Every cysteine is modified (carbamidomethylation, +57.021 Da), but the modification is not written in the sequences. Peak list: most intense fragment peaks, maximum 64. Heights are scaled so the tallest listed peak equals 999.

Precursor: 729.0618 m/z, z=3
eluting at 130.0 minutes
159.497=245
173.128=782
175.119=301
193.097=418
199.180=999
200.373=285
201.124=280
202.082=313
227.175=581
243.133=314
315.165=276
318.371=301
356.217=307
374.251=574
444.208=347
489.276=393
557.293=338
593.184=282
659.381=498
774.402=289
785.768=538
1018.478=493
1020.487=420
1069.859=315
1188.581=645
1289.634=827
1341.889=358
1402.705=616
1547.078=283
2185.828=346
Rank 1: ILNSLELLTGLDEDAVDAKR
Assignment confidence: confident
Not ruled out: none
Modifications: none
Monoisotopic mass: 2184.1638 Da
Mass error: -0.1 ppm
Matched intensity: 68%
Bond coverage: 10 of 19
Precursor neutral mass: 2184.164 Da
Peak labels: SL-CO internal at 173.128; y1 at 175.119; a2 at 199.180; SL internal at 201.124; NS internal at 202.082; b2 at 227.175; LE internal at 243.133; LNS internal at 315.165; LEL internal at 356.217; y3 at 374.251; NSLE internal at 444.208; y4 at 489.276; y6 at 659.381; y7 at 774.402; y9 at 1018.478; y11 at 1188.581; y12 at 1289.634; y13 at 1402.705

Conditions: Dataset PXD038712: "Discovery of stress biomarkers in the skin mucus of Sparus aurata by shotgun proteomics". Source species: Sparus aurata. Conditions of this sample: material: skin mucus; treatment: hypoxia. The proteins underwent trypsin digestion. Mass spectrometer: Q Exactive.